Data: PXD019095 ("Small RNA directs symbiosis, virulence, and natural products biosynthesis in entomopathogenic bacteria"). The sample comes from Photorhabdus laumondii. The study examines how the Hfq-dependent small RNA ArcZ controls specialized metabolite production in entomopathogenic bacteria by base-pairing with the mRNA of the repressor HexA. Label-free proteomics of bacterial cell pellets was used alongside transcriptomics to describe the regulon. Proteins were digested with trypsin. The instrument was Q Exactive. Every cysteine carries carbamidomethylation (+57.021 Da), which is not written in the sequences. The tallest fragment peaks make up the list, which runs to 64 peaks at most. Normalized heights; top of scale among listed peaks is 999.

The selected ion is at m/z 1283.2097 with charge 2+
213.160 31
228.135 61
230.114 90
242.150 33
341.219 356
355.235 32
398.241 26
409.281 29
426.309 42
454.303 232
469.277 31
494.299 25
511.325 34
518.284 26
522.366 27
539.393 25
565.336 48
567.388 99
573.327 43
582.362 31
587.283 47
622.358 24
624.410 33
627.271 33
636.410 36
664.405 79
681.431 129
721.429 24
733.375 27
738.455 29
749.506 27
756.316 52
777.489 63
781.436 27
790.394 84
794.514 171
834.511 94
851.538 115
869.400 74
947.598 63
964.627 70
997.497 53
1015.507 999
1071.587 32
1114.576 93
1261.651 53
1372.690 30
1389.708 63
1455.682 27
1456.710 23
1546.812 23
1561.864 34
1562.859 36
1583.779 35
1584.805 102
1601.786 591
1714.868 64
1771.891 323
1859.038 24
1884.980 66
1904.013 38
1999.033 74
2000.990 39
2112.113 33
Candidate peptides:
1. LVQILNIGLPDQFVPQGSQEEIK	good
Modified residues: none; Elemental formula: C116H189N29O36; Error: +7.7 ppm; Cleavages seen: 15 of 22; From protein: 1-deoxy-D-xylulose-5-phosphate synthase (dxs, Q7N0J7); Residues: 579-601; Organism: Photorhabdus laumondii; Measured neutral mass: 2564.405 Da; Residues whose order the peaks leave open: L1-V2, P10-D11, P15-Q16, S18-Q19, E20-K23
Assignments: 213.160 [b2] | 228.135 [internal VQ] | 242.150 [internal QI] | 341.219 [b3] | 355.235 [internal QIL] | 398.241 [internal LNIG] | 426.309 [a4] | 454.303 [b4] | 469.277 [internal QILN] | 518.284 [y4] | 539.393 [a5] | 567.388 [b5] | 587.283 [internal PDQFV] | 627.271 [internal PQGSQE] | 664.405 [b6-NH3] | 681.431 [b6] | 733.375 [y6] | 777.489 [b7-NH3] | 790.394 [y7] | 794.514 [b7] | 834.511 [b8-NH3] | 851.538 [b8] | 947.598 [b9-NH3] | 964.627 [b9] | 997.497 [y9-H2O] | 1015.507 [y9] | 1114.576 [y10] | 1261.651 [y11] | 1372.690 [y12-NH3] | 1389.708 [y12] | 1583.779 [y14-H2O] | 1601.786 [y14] | 1714.868 [y15] | 1771.891 [y16] | 1884.980 [y17] | 1999.033 [y18] | 2112.113 [y19]